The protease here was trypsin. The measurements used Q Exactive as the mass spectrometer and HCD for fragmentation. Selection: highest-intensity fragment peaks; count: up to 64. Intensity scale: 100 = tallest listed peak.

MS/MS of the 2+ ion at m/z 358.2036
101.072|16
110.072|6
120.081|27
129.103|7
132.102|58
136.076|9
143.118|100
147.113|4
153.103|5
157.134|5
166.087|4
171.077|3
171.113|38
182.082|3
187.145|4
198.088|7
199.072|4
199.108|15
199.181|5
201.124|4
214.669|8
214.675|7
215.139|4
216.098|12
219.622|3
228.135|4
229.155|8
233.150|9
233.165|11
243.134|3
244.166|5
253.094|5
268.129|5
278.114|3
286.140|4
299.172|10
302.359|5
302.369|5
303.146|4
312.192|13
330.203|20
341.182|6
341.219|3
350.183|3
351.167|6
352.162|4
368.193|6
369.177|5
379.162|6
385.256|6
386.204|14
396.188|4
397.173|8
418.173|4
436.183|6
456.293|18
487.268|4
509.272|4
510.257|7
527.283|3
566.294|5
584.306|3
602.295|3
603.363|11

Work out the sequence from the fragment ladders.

The neutral mass is 714.393 Da for the 2+ precursor at m/z 358.2036.

We read the y series from the C-terminus, starting from water plus a proton (19.018):
y1 132.102: +113.084 = L/I
y2 233.150: +101.048 = T
y3 330.203: +97.053 = P
Whole peptide (MH+) minus the last y ion: 385.20 = a stretch that the mass alone does not identify

b series (read from the N-terminus; start 1.007, a proton):
b2 171.113: +170.106 = maybe A + V, or G + L/I; order not shown
b3 299.172: +128.059 = Q
b4 386.204: +87.032 = S
b6 584.306: +198.102 = maybe P + T; order not shown
What is left from the last b ion to MH+ less water: 113.08 = L/I

Reading, N- to C-terminus: <gap 170.106>QSPTL (unresolved stretches are given as masses). Leu and Ile weigh the same, so both are written L.

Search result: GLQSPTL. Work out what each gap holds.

GL weighs 170.106, for the gap of 170.106.
Its calculated mass is 714.391 Da, and the precursor gives 714.393.

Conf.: high
Peak labels: 143.118 is a2 | 132.102 is y1 | 171.113 is b2 | 330.203 is y3 | 101.072 is immonium Q | 199.108 is int. PT | 386.204 is b4 | 312.192 is y3-18 | 216.098 is int. QS | 299.172 is b3 | 233.150 is y2 | 198.088 is int. QS-18 | 368.193 is b4-18 | 369.177 is b4-17 | 153.103 is b2-18 | 566.294 is b6-18 | 268.129 is int. SPT-18 | 286.140 is int. SPT | 215.139 is y2-18 | 527.283 is y5-18 | 584.306 is b6